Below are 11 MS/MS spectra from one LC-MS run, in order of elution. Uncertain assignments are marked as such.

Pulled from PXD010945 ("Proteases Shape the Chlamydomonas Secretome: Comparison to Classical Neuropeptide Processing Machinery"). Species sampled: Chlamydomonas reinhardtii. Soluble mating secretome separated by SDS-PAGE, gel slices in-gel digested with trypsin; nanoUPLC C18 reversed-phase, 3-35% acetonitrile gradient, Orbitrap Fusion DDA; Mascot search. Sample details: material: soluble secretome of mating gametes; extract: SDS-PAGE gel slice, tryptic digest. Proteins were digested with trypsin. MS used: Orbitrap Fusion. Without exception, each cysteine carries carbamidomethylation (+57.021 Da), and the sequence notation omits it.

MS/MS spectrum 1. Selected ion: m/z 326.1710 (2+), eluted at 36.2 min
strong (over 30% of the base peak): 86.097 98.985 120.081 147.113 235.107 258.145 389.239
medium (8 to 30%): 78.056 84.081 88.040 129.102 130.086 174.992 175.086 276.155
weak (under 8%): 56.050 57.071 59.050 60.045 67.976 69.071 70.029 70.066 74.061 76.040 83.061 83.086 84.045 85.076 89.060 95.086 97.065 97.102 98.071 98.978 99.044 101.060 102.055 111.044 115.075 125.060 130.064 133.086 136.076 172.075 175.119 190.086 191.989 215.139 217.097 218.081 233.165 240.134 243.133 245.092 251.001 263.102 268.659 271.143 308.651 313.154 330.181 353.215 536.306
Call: no peptide assigned

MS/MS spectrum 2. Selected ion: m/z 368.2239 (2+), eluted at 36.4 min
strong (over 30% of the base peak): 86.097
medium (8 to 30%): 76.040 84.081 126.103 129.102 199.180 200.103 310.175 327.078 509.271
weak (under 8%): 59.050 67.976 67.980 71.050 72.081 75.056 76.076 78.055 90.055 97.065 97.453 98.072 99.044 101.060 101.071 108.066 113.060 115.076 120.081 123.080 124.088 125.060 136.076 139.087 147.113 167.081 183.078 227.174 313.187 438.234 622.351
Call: unidentified

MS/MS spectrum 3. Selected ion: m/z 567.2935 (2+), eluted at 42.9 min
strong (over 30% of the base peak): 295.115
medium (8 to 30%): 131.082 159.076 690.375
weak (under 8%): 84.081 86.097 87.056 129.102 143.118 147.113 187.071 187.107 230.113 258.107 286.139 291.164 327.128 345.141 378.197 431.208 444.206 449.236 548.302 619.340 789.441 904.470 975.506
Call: not identified

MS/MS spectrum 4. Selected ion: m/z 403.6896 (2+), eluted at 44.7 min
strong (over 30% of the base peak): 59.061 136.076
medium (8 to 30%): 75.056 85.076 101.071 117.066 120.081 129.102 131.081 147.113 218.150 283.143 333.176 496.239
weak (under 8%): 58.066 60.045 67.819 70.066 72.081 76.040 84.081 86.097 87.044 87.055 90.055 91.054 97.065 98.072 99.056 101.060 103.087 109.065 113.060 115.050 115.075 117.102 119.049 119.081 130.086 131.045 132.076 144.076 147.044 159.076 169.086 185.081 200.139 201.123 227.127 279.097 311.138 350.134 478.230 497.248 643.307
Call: unassigned

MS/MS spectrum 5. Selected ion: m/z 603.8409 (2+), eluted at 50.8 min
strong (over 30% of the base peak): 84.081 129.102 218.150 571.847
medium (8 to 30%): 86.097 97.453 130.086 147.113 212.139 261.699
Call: KM[Oxidation]SELVVSVAK
Chance of being right: 60%
Interpreted peaks: 129.102 y1-H2O, 84.081 immonium K-NH3, 218.150 y2, 147.113 y1, 86.097 immonium L/I, 130.086 y1-NH3, 212.139 b2-CH4SO

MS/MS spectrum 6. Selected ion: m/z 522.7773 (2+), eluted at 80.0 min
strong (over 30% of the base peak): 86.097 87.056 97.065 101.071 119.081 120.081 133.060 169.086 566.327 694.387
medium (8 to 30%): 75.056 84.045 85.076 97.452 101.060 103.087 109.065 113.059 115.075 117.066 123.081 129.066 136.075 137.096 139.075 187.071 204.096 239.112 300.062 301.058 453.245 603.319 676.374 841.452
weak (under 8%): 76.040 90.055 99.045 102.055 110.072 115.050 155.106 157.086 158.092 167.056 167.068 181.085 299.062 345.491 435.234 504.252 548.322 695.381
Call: no confident match

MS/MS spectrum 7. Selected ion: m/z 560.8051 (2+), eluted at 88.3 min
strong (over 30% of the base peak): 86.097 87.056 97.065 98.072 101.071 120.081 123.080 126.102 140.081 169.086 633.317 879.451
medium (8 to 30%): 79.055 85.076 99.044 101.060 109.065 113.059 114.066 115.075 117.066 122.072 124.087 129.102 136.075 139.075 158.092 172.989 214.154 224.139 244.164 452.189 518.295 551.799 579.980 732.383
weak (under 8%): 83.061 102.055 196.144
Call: QLFVDIETR
Chance of being right: 80%
Interpreted peaks: 101.071 a1, 86.097 immonium L/I, 120.081 immonium F, 633.317 y5, 879.451 y7, 732.383 y6, 518.295 y4, 214.154 a2, 158.092 y1-NH3, 551.799 parent-H2O++, 224.139 b2-H2O, 102.055 immonium E

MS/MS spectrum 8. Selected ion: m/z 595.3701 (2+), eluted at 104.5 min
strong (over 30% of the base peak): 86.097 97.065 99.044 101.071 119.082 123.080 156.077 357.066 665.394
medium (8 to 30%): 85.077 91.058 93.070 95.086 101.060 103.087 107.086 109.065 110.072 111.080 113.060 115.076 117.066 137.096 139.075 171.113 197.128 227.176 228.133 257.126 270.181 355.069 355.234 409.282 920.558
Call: no reliable match

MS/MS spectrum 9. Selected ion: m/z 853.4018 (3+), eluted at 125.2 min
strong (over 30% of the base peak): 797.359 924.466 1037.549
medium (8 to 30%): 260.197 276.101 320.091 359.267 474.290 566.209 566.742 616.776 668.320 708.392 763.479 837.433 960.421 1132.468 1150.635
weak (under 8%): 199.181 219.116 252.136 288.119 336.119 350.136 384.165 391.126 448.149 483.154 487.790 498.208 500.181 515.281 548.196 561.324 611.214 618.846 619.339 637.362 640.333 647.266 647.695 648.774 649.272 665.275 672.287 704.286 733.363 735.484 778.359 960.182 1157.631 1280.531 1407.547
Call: unidentified
Several fragments fit a peptide of similar m/z: M[Oxidation]VHNGIEYGDM[Oxidation]QLISEAYDVLK [z=3] - 260.197 y2, 359.267 y3, 474.290 y4, 668.320 b6, 708.392 y6, 797.359 b7, 837.433 y7, 924.466 y8, 960.421 b8, 1037.549 y9, 1132.468 b10, 1150.635 y10

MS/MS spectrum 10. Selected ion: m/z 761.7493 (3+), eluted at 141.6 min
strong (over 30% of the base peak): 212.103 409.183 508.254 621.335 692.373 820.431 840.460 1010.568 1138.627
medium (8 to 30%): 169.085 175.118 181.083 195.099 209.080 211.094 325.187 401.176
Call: no reliable match

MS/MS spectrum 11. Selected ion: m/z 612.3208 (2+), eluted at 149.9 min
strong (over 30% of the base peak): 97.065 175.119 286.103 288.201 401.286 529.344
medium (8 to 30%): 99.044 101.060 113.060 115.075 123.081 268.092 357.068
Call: DGPGPAAEQLLR
Chance of being right: 50%
Interpreted peaks: 401.286 y3, 529.344 y4, 175.119 y1, 288.201 y2